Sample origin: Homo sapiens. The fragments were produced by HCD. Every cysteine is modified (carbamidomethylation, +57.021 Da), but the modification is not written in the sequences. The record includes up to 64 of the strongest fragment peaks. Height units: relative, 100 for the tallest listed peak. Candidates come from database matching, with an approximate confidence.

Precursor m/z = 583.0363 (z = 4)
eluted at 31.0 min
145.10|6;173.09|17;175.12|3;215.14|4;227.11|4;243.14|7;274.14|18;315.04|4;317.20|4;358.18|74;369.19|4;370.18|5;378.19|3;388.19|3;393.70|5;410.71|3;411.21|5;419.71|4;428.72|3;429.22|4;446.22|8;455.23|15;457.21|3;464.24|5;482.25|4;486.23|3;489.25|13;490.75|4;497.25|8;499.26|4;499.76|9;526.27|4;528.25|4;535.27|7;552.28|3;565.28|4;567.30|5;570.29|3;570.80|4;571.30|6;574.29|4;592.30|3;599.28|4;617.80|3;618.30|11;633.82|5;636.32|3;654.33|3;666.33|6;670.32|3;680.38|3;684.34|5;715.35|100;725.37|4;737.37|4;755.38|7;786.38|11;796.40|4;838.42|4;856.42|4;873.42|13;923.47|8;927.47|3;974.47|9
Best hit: TATPGAAGGATAAAASGATSAPEGDAAR
Conf.: 99%
Formula: C93H153N31O39
Mass error: +9.4 ppm
Bond coverage: 17 of 27
Measured neutral mass: 2328.116 Da
Annotation:
145.10|6 <a2>;173.09|17 <b2>;175.12|3 <y1>;215.14|4 <unknown>;227.11|4 <PE internal>;243.14|7 <unknown>;274.14|18 <b3>;315.04|4 <unknown>;317.20|4 <y3>;358.18|74 <y7++>;369.19|4 <unknown>;370.18|5 <unknown>;378.19|3 <unknown>;388.19|3 <unknown>;393.70|5 <y8++>;410.71|3 <unknown>;411.21|5 <PGAAGG internal>;419.71|4 <unknown>;428.72|3 <unknown>;429.22|4 <unknown>;446.22|8 <unknown>;455.23|15 <unknown>;457.21|3 <unknown>;464.24|5 <unknown>;482.25|4 <unknown>;486.23|3 <unknown>;489.25|13 <y5>;490.75|4 <unknown>;497.25|8 <unknown>;499.26|4 <b6>;499.76|9 <unknown>;526.27|4 <unknown>;528.25|4 <unknown>;535.27|7 <unknown>;552.28|3 <b7-H2O>;565.28|4 <unknown>;567.30|5 <unknown>;570.29|3 <b7>;570.80|4 <unknown>;571.30|6 <unknown>;574.29|4 <unknown>;592.30|3 <unknown>;599.28|4 <unknown>;617.80|3 <unknown>;618.30|11 <y6>;633.82|5 <unknown>;636.32|3 <unknown>;654.33|3 <unknown>;666.33|6 <y15++>;670.32|3 <unknown>;680.38|3 <unknown>;684.34|5 <b9>;715.35|100 <y7>;725.37|4 <unknown>;737.37|4 <b10-H2O>;755.38|7 <b10>;786.38|11 <y8>;796.40|4 <unknown>;838.42|4 <b11-H2O>;856.42|4 <b11>;873.42|13 <y9>;923.47|8 <unknown>;927.47|3 <b12>;974.47|9 <y10>